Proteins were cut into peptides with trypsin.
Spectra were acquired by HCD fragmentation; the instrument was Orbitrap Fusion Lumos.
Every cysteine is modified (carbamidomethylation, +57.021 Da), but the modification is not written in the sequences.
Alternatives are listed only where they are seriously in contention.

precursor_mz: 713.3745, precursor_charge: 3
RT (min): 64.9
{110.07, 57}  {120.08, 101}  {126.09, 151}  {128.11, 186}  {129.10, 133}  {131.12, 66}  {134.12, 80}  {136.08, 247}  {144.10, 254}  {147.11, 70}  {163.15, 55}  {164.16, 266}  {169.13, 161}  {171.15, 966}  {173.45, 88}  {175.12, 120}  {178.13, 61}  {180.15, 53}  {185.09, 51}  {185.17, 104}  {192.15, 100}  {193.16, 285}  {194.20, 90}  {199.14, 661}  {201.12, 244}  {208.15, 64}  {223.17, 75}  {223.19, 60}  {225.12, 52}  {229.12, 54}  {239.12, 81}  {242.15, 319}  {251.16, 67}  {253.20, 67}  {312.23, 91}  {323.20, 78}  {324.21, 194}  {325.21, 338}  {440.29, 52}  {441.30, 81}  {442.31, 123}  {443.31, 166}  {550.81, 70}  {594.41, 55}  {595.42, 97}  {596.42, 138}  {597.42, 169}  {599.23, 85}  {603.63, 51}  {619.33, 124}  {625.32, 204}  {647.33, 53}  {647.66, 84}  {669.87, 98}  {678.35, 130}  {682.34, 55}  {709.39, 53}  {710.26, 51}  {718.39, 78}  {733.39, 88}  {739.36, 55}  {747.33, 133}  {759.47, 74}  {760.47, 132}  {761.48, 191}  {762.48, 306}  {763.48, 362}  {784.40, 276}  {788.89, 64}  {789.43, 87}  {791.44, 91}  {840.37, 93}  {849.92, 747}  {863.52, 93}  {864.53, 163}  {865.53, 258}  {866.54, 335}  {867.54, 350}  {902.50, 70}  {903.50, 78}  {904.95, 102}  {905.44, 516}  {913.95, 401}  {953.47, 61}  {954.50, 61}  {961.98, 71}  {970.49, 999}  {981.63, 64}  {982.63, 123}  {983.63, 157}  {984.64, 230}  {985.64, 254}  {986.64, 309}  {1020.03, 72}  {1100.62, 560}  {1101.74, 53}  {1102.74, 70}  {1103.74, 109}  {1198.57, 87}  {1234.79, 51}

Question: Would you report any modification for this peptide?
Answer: No.

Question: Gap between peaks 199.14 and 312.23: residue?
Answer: Measured gap 113.09 versus residue mass 113.08: a match to leucine or isoleucine (L/I).

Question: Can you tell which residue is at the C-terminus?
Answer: Residue: arginine (R).

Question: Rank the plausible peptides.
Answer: VVIQMNDTHPTLAVAELMR 99%

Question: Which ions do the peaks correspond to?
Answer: 110.07 -> imm(H) | 171.15 -> a2 | 175.12 -> y1 | 199.14 -> b2 | 242.15 -> internal AVA | 312.23 -> b3 | 440.29 -> b4 | 550.81 -> y10 2+ | 619.33 -> y5 | 647.33 -> y17 3+ | 647.66 -> y17 3+ M+1 | 669.87 -> y12 2+ | 718.39 -> y6 | 784.40 -> y14 2+ | 789.43 -> y7 | 849.92 -> y15 2+ | 904.95 -> y16-H2O 2+ | 905.44 -> y16-NH3 2+ | 913.95 -> y16 2+ | 961.98 -> y17-NH3 2+ | 970.49 -> y17 2+ | 1020.03 -> y18 2+ | 1100.62 -> y10